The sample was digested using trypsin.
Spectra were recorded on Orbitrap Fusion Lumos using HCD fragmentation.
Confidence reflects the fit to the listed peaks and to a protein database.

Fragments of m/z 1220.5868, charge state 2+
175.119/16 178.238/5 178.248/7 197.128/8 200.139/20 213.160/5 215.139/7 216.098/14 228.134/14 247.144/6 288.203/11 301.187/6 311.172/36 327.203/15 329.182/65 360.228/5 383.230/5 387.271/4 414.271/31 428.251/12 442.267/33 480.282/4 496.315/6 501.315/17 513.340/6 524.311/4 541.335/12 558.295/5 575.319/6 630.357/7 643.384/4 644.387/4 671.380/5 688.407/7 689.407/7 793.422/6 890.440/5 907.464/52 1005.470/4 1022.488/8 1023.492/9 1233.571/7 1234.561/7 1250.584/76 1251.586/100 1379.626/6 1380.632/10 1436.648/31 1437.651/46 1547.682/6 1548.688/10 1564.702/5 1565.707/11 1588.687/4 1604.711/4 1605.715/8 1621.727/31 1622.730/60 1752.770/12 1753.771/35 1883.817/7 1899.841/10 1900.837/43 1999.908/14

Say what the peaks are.
- 175.119: y(1)+ +R
- 288.203: y(2)+ +L
- 387.271: y(3)+ +V
- 501.315: y(4)+ +N
- 630.357: y(5)+ +E
- 793.422: y(6)+ +Y
- 907.464: y(7)+ +N
- 1022.488: y(8)+ +D
- 1250.584: y(10)+ +PM
- 1379.626: y(11)+ +E
- 1436.648: y(12)+ +G
- 1564.702: y(13)+ +Q
- 1621.727: y(14)+ +G
- 1752.770: y(15)+ +M
- 1899.841: y(16)+ +F
- 215.139: b(2)+ +LT
- 329.182: b(3)+ +N
- 442.267: b(4)+ +I
- 541.335: b(5)+ +V
- 688.407: b(6)+ +F
- 890.440: y(7)-NH3+
- 1005.470: y(8)-NH3+
- 1547.682: y(13)-NH3+
- 1604.711: y(14)-NH3+
- 197.128: b(2)-H2O+
- 311.172: b(3)-H2O+
- 524.311: b(5)-NH3+
- 671.380: b(6)-NH3+
- 301.187: a(3)+
- 414.271: a(4)+
- 513.340: a(5)+
- 200.139: NI-CO internal
- 213.160: IV internal
- 216.098: TN internal
- 228.134: NI internal
- 247.144: VF internal
- 327.203: NIV internal
- 360.228: IVF internal
- 428.251: TNIV internal
- 1023.492: y(8)+ M+1
- 1251.586: y(10)+ M+1
- 1380.632: y(11)+ M+1
- 1437.651: y(12)+ M+1
- 1548.688: y(13)-NH3+ M+1
- 1622.730: y(14)+ M+1

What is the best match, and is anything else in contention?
{"LTNIVFMGQGEPMDNYENVLR": 0.99}